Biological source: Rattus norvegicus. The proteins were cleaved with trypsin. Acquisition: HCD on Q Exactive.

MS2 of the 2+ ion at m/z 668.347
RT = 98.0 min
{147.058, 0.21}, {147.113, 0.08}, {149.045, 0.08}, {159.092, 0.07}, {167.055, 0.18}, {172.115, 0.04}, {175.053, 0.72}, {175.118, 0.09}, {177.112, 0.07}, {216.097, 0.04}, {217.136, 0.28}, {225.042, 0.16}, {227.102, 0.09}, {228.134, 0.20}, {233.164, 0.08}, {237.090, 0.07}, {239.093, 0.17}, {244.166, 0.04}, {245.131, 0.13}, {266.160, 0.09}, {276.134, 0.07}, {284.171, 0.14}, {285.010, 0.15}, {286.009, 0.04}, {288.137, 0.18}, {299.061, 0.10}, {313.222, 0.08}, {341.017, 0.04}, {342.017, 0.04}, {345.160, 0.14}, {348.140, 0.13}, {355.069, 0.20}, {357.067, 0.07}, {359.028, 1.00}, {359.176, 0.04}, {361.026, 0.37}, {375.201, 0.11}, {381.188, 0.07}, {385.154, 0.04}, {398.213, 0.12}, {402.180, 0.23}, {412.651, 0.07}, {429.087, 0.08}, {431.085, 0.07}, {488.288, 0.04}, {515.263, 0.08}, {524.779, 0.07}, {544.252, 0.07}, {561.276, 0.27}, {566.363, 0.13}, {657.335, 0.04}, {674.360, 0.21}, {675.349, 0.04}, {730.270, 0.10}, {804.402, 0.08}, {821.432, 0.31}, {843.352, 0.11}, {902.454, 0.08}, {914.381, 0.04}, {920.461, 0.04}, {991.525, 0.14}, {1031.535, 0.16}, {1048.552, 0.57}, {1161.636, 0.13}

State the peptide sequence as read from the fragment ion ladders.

The precursor m/z of 668.347 at charge 2+ translates to a neutral mass of 1334.679 Da.

y ladder, read from the C-terminal end, beginning with water plus a proton (19.018):
y1 147.113: +128.095 = K
y2 284.171: +137.058 = H
y3 398.213: +114.042 = N
y4 561.276: +163.063 = Y
y5 674.360: +113.084 = L/I
y6 821.432: +147.072 = F
y8 991.525: +170.093 = possibly A + V, or G + L/I (order not shown)
y9 1048.552: +57.027 = G
y10 1161.636: +113.084 = L/I
Difference between MH+ and the last y ion: 174.05 = possibly A + C, or S + S (order not shown)

Reading the b ions from the N-terminus, with a proton (1.007) as the start:
b 175.053: +174.046 = possibly A + C, or S + S (order not shown)
b 288.137: +113.084 = L/I
b 345.160: +57.023 = G
b 402.180: +57.020 = G
b 515.263: +113.083 = L/I

Combined: [gap 174.046]LGGLFLYNHK. These steps give only the mass of each gap. L = Leu or Ile.

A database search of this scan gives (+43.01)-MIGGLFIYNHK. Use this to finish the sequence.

(+43.01)-M accounts for the 174.046 gap (calc. 174.046).
The whole peptide comes to 1334.681 Da, against 1334.679 measured.

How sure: probable
Peak labels:
147.058 → a_1
147.113 → y_1
175.053 → b_1
228.134 → int IGG
266.160 → y_2-H2O
284.171 → y_2
288.137 → b_2
345.160 → b_3
375.201 → int GGLF
381.188 → y_3-NH3
398.213 → y_3
402.180 → b_4
515.263 → b_5
524.779 → y_9^2
544.252 → y_4-NH3
561.276 → y_4
657.335 → y_5-NH3
674.360 → y_5
804.402 → y_6-NH3
821.432 → y_6
920.461 → b_8-H2O
991.525 → y_8
1031.535 → y_9-NH3
1048.552 → y_9
1161.636 → y_10